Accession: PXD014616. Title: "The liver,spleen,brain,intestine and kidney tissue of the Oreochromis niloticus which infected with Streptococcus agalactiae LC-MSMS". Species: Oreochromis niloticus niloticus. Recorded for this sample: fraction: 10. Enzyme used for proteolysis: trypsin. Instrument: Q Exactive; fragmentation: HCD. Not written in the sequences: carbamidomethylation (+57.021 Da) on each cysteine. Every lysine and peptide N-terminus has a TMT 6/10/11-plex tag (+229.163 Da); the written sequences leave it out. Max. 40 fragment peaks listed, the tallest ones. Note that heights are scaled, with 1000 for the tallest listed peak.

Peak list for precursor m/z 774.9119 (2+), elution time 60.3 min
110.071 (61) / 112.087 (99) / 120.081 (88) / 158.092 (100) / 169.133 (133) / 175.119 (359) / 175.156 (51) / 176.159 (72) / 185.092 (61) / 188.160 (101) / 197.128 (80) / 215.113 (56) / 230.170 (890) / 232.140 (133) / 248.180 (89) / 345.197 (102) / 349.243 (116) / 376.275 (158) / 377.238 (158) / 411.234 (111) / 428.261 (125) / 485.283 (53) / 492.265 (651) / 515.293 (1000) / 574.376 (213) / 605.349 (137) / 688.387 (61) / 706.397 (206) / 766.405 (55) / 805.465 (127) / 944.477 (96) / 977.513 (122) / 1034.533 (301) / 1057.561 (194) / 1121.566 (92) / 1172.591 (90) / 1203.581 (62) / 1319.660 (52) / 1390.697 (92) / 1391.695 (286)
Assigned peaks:
175.119 → y1
232.140 → y2
428.261 → y4
515.293 → y5
944.477 → y9
1057.561 → y10
1172.591 → y11
377.238 → b1
492.265 → b2
605.349 → b3
706.397 → b4
805.465 → b5
1034.533 → b7
1121.566 → b8
158.092 → y1-NH3
215.113 → y2-NH3
411.234 → y4-NH3
688.387 → b4-H2O
349.243 → a1
766.405 → precursor-NH3 2+
169.133 → int. PV-CO
185.092 → int. SP
197.128 → int. PV
112.087 → immonium R-NH3
120.081 → immonium F
230.170 → tag ion
Suggested sequence: FDITVNDSPVGR (confident)
Modifications: only the fixed ones
Monoisotopic mass: 1547.8147 Da
Precursor error: -3.5 ppm
Intensity explained: 78%
Cleavages seen: 9 of 11
From protein: Peptidyl-prolyl cis-trans isomerase (ppiaa, I3IW09)
Protein's organism: Oreochromis niloticus
Termini: one end was not made by the enzyme
Stretches of unproven order: N6-D7, P9-V10